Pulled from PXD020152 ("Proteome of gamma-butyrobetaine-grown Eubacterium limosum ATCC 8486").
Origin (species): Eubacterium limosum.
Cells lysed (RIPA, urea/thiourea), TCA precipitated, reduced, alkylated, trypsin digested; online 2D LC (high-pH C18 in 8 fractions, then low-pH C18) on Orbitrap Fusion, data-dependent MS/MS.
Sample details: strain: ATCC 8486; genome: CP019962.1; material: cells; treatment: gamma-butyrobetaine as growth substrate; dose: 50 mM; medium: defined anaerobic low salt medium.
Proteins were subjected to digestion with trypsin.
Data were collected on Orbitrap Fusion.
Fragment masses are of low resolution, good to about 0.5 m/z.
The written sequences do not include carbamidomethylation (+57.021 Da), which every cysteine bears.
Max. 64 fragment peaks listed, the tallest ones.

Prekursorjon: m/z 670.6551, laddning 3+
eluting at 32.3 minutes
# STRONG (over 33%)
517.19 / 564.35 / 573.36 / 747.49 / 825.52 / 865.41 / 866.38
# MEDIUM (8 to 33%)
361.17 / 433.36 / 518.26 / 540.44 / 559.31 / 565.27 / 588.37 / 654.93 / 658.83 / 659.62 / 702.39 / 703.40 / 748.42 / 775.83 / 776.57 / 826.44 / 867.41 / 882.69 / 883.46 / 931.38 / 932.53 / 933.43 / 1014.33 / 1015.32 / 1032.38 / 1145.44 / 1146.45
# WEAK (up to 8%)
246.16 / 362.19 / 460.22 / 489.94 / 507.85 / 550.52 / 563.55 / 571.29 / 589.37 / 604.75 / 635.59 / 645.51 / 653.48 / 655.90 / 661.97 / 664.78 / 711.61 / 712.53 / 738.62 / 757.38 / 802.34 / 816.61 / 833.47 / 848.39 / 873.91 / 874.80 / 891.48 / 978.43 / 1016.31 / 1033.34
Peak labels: 564.35 (b10-H2O^2); 865.41 (y8); 747.49 (b13^2); 825.52 (b15^2); 517.19 (y5); 866.38 (y8 iso1); 573.36 (b10^2); 654.93 (b11^2); 932.53 (b17^2); 702.39 (y7); 361.17 (y3); 1145.44 (b10); 588.37 (y6); 433.36 (y8^2); 1032.38 (b9); 703.40 (y7 iso1); 931.38 (b8); 1146.45 (b10 iso1); 518.26 (y5 iso1); 540.44 (y10^2); 507.85 (b9-H2O^2); 1033.34 (b9 iso1); 848.39 (y8-NH3); 489.94 (y9^2); 246.16 (y2); 589.37 (y6 iso1); 460.22 (y4); 802.34 (b7); 873.91 (b16-H2O^2); 978.43 (y9); 362.19 (y3 iso1); 891.48 (y16^2); 604.75 (y11^2)
Proposed sequence: LDVDQCAETIYNAGVDVK (0.99)
Modifications: only the fixed ones; Formula: C85H136N22O32S; Monoisotopic mass: 2008.9412 Da; Precursor mass error: +1.1 ppm; Explained intensity: 75%; Cleavages seen: 12 of 17; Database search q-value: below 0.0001; Protein's organism: Eubacterium limosum; Measured neutral mass: 2008.943 Da; Order not fixed by the main ion series: L1-D2, V3-A7